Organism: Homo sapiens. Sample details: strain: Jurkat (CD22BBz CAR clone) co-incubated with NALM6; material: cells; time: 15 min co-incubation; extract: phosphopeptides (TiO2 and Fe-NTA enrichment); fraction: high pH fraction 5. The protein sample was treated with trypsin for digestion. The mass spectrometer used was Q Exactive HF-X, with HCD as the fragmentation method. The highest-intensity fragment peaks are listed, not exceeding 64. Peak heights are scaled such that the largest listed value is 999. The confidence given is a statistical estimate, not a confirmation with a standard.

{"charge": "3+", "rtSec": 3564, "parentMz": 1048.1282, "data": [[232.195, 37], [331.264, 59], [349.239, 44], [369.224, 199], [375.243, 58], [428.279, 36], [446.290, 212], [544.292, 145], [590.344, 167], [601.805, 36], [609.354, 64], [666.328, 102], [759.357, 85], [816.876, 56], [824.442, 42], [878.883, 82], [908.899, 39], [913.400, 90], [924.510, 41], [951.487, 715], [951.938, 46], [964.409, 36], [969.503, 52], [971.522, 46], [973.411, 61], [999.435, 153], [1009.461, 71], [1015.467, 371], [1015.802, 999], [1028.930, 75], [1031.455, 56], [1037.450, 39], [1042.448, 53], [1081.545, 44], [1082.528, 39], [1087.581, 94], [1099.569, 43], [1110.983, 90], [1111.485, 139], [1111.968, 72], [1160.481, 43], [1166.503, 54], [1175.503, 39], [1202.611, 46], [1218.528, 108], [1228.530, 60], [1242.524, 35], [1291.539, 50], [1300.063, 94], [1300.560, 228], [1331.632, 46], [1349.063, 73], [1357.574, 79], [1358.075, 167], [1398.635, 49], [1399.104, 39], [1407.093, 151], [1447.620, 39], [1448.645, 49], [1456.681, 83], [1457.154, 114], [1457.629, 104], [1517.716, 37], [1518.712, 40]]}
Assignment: K[Label:2H(4)]VVDYSQFQES[Phospho]DDADEDYGR[Label:13C(6)]DSGPPTK[Label:2H(4)] 0.99
Chemical formula: C123[13C]6H183[2H]8N34O55P
Calculated monoisotopic mass: 3141.3635 Da
Precursor error: -0.2 ppm
Share of listed intensity explained: 64%
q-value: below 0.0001
Source protein: Nuclear ubiquitous casein and cyclin-dependent kinase substrate 1 (NUCKS1, Q9H1E3)
Location: 9-35
Organism: Homo sapiens
Observed mass: 3141.363 Da
Residues the ladder does not order: K1-V2, S6-Q7, E10-D12, A14-D15, G19-D21, S22-G23, P25-K27
Ion assignments:
  349.239 y3
  590.344 y6
  924.510 y9
  1087.581 y10
  544.292 y10 2+
  1202.611 y11
  601.805 y11 2+
  1331.632 y12
  666.328 y12 2+
  1517.716 y14
  759.357 y14 2+
  816.876 y15 2+
  232.195 b2
  331.264 b3
  446.290 b4
  609.354 b5
  824.442 b7
  971.522 b8
  1099.569 b9
  1349.063 b23 2+
  908.899 y17-H3PO4 2+
  973.411 y18-H3PO4 2+
  1037.450 y19-H3PO4 2+
  1110.983 y20-H3PO4 2+
  1218.528 y22-H3PO4 2+
  1357.574 y24-H3PO4 2+
  1407.093 y25-H3PO4 2+
  428.279 b4-H2O
  1081.545 b9-H2O
  1082.528 b9-NH3
  1300.063 b23-H3PO4 2+
  1447.620 b26-H3PO4 2+
  1015.467 precursor-H3PO4 3+
  1042.448 precursor-NH3 3+
  1015.802 precursor-H3PO4 3+ isotope
  1111.485 y20-H3PO4 2+ isotope
  1300.560 b23-H3PO4 2+ isotope
  1358.075 y24-H3PO4 2+ isotope
  1518.712 y14 isotope